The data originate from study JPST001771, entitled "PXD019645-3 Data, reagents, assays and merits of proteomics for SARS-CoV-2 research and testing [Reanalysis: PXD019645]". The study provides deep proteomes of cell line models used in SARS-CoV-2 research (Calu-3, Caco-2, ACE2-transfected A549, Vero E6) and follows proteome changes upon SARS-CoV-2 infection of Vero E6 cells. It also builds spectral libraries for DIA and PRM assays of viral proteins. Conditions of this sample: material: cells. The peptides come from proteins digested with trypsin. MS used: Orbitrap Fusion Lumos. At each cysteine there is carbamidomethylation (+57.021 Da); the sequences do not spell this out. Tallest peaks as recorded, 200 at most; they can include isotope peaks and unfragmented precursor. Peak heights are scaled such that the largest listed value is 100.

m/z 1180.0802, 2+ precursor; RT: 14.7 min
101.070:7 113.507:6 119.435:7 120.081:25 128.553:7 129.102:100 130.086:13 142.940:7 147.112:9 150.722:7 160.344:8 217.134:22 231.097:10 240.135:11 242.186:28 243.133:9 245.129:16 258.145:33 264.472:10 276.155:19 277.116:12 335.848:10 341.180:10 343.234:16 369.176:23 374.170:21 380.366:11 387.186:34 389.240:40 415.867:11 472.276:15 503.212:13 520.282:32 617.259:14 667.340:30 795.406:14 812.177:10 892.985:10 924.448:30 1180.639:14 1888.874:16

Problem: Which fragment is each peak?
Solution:
m/z 101.070: Q immonium
m/z 120.081: F immonium
m/z 129.102: y1-H2O
m/z 130.086: y1-NH3
m/z 147.112: y1
m/z 217.134: internal PF-CO
m/z 231.097: internal TE
m/z 242.186: b2
m/z 243.133: internal LE
m/z 245.129: internal PF
m/z 258.145: y2-H2O
m/z 276.155: y2
m/z 277.116: internal FE
m/z 343.234: b3
m/z 374.170: internal EPF
m/z 389.240: y3
m/z 472.276: b4
m/z 503.212: internal EPFE
m/z 520.282: y4
m/z 617.259: internal PFEEN
m/z 667.340: y5
m/z 795.406: y6
m/z 924.448: y7

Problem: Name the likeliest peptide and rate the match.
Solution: LKTEPFEENSFLEQFMIEK
Confidence: 0.99

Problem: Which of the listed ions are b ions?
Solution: b2, b3 and b4.